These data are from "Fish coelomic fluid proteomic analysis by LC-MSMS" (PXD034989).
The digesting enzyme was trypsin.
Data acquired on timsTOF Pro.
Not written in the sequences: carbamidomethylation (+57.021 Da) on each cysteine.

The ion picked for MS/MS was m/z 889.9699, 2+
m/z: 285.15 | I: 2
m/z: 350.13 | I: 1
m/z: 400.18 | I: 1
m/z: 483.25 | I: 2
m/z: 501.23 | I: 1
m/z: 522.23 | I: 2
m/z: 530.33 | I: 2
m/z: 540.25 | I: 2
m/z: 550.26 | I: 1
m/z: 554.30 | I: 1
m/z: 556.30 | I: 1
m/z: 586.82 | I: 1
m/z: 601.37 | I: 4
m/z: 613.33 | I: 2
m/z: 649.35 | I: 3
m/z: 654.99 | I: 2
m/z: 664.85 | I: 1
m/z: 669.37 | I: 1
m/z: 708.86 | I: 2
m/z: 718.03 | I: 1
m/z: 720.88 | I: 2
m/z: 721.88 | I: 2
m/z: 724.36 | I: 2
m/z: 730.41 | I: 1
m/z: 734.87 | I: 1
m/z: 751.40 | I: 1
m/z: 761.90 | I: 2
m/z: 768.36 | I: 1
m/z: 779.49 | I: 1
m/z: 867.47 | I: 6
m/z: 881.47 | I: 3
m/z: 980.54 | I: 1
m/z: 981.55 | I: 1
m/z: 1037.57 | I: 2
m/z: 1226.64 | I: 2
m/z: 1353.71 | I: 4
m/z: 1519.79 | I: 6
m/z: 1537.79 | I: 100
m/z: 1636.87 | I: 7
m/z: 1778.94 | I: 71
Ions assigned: y4 530.33; y5 +A 601.37; y6 +E 730.41; y7 +H 867.47; y8 +I 980.54; y9 +G 1037.57; y11^2 +ST 613.33; y13 +GA 1353.71; y14^2 +S 720.88; y15 +P 1537.79; y16 +V 1636.87; b6 483.25; b7 +A 554.30; y15-18 1519.79; b9-18 724.36; prec-17^2 881.47; prec 1778.94; internal PSGAS 400.18; internal PSGAST 501.23; y8 iso1 981.55
Candidate: AAVPSGASTGIHEALELR
Match confidence: confident, 99%
Mods: none
Formula: C76H127N23O26
Calculated monoisotopic mass: 1777.9323 Da
Bond coverage: 12 of 17
Residues whose order the peaks leave open: S8-T9, L15-R18